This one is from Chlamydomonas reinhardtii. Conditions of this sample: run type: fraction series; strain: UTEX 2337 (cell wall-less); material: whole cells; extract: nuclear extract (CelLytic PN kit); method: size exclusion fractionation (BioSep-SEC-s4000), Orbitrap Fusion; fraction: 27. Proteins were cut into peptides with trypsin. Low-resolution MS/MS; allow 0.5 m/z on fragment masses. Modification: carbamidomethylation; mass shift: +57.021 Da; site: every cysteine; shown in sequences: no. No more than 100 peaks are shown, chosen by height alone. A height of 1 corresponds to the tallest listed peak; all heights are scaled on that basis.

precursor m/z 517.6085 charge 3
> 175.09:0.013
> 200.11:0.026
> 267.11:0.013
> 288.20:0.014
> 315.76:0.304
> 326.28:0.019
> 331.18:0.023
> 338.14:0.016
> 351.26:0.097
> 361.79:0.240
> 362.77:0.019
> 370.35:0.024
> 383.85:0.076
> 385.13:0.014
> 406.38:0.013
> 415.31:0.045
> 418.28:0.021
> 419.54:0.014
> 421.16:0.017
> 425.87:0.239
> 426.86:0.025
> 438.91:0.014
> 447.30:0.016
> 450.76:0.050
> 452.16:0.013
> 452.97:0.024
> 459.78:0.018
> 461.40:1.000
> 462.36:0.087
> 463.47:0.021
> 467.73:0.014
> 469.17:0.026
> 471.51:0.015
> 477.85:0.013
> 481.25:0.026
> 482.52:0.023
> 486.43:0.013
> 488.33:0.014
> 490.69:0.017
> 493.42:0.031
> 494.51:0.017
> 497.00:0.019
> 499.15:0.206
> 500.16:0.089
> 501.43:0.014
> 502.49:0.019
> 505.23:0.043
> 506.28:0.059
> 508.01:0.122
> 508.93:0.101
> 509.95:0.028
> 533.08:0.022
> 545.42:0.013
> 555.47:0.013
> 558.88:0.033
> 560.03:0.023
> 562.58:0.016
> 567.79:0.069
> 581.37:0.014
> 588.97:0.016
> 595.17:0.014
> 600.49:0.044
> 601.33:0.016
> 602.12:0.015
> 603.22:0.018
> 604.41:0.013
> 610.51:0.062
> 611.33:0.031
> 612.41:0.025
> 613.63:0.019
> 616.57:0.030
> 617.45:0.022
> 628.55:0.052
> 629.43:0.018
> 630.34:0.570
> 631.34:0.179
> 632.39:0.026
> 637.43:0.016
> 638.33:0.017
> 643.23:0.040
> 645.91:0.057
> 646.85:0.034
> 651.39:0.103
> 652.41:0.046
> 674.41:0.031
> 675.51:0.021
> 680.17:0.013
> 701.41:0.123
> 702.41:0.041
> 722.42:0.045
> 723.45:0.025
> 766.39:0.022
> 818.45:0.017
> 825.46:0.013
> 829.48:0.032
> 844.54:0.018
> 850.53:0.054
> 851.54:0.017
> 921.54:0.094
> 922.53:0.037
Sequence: HLVVAMAQAPDGSVR (prob. 0.99)
Modified residues: none; Elemental formula: C66H111N21O20S; Matched intensity: 59%; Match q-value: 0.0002; Taxon: Chlamydomonas reinhardtii
Interpreted peaks:
y_4	418.28
y_6	630.34
y_6^2	315.76
y_7	701.41
y_7^2	351.26
y_8	829.48
y_8^2	415.31
y_9^2	450.76
b_6	651.39
b_7	722.42
b_7^2	361.79
b_8	850.53
b_8^2	425.87
b_9	921.54
b_9^2	461.40
y_6+i	631.34
b_6+i	652.41
y_7+i	702.41
b_7+i	723.45
b_8+i	851.54
b_9+i	922.53